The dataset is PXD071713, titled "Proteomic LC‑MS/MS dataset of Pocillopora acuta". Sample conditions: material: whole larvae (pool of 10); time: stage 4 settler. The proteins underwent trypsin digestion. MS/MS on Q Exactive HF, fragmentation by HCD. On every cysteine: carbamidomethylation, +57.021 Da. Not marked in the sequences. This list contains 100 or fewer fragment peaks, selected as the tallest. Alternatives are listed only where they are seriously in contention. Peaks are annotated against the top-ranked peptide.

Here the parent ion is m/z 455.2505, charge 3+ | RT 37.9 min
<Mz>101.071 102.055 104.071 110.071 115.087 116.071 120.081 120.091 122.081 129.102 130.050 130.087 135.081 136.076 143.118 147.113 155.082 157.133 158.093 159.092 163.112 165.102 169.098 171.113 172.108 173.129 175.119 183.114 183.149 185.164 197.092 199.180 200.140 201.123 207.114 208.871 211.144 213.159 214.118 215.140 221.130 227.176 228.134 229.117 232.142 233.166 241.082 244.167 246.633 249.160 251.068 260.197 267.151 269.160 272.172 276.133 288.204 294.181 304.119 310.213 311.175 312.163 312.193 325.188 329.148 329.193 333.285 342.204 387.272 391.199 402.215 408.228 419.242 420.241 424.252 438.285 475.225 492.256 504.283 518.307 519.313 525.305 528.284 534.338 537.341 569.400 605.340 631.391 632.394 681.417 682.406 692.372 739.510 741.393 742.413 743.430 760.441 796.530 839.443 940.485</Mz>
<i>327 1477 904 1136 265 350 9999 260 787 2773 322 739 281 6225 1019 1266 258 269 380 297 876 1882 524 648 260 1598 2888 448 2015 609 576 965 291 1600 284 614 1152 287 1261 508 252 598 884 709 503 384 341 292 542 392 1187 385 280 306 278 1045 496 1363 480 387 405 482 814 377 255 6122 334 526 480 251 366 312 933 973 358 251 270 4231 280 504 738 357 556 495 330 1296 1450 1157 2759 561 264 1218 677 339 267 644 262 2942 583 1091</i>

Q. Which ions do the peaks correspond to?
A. 120.081 F immonium; 136.076 Y immonium; 329.193 y3; 492.256 y4; 175.119 y1; 183.149 internal-PI-28; 165.102 y3^2; 201.123 internal-SI; 173.129 internal-SI-28; 605.340 y5; 294.181 internal-PIT-18; 214.118 b2; 692.372 y6; 211.144 internal-PI; 940.485 y8; 312.193 internal-PIT; 839.443 y7; 197.092 b2-17; 246.633 y4^2; 215.140 internal-IT; 232.142 y2; 312.163 y3-17; 183.114 internal-SI-18; 311.175 b3; 158.093 y1-17; 325.188 internal-NPI; 424.252 b4; 525.305 b5; 741.393 b7-18; 475.225 y4-17; 155.082 internal-PG

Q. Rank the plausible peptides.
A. VNPITFSIYPGR [99%]

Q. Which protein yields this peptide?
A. Glycoside hydrolase family 31 N-terminal domain-containing protein (pdam_00018630, A0A3M6UJQ1, Pocillopora damicornis), residues 1097 to 1108 (other genes whose proteins hold it: 2).